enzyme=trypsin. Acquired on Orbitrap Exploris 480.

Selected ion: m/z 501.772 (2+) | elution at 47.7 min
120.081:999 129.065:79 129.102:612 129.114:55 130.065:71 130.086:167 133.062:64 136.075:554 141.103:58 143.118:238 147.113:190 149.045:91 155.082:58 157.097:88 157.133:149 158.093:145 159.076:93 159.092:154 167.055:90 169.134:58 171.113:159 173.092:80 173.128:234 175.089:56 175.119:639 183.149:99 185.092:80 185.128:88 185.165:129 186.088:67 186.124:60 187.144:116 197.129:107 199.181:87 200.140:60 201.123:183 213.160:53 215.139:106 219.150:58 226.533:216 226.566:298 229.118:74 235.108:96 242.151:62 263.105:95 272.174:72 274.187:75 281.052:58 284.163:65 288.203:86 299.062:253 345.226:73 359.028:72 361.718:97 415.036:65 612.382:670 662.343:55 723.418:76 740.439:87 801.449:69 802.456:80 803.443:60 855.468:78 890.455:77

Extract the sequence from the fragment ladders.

The neutral mass of the precursor (m/z 501.772, 2+) is 1001.529 Da.

y series, C-terminal end first, starting from the mass of water plus a proton (19.018):
y1 175.119: +156.101 = R
y2 288.203: +113.084 = L/I
y3 345.226: +57.023 = G
y 612.382: +267.156 = a gap, left open
y 740.439: +128.057 = Q
y 855.468: +115.029 = D
Last y ion to MH+: 147.07 = F

What the steps support is FDQ[267.156]GLR; they leave the rest open. L stands for leucine or isoleucine, which have the same mass.

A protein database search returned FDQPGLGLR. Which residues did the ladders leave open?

PGL accounts for the 267.156 gap (calc. 267.158).
Whole peptide: calculated 1001.529 Da, measured 1001.529.

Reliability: 98%
Fragment assignments:
ion	m/z
Imm-F	120.08
Imm-R	129.11
y1-NH3	158.09
y1	175.12
a2	235.11
b2	263.11
y2	288.20
y3	345.23
y6	612.38
y7-NH3	723.42
y7	740.44
y8	855.47